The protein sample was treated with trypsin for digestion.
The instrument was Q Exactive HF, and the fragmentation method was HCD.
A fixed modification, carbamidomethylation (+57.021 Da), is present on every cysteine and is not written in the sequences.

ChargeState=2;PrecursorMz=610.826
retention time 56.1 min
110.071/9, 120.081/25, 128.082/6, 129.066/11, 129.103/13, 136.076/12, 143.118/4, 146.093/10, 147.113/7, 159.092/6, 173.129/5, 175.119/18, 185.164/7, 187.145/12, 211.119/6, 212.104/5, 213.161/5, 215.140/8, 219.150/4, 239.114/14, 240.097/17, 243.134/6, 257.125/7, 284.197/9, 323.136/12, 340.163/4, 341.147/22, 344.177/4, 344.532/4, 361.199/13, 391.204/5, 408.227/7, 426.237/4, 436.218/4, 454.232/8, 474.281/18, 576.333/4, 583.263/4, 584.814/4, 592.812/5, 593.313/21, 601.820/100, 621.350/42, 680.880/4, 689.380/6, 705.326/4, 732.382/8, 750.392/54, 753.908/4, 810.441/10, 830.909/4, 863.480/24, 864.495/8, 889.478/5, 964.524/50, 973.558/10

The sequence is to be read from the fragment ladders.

Converting the precursor at m/z 610.826 (2+) to neutral mass gives 1219.637 Da.

y ladder from the C-terminus, baseline water + proton = 19.018:
y1 175.119: +156.101 = R
y2 361.199: +186.080 = W
y3 474.281: +113.082 = L/I
y4 621.350: +147.069 = F
y5 750.392: +129.042 = E
y6 863.480: +113.088 = L/I
y7 964.524: +101.044 = T
From the last y ion to the intact peptide (MH+): 256.12 = a gap consistent with Q + Q

Reading, N- to C-terminus: {256.12}TLEFLWR (unresolved stretches are given as masses). L stands for leucine or isoleucine, which have the same mass.

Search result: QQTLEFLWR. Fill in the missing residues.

QQ weighs 256.117, for the gap of 256.12.
Total: 1219.635 Da calculated, 1219.637 Da from the precursor.

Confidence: firm
Identified fragments:
mz,ion
120.08,Imm-F
159.09,Imm-W
175.12,y1
187.15,int(TL-CO)
215.14,int(TL)
239.11,b2-H2O
240.10,b2-NH3
243.13,int(LE)
257.13,b2
340.16,b3-H2O
341.15,b3-NH3
344.18,y2-NH3
361.20,y2
454.23,b4-NH3
474.28,y3
583.26,b5-NH3
601.82,p-H2O++
621.35,y4
732.38,y5-H2O
750.39,y5
863.48,y6
964.52,y7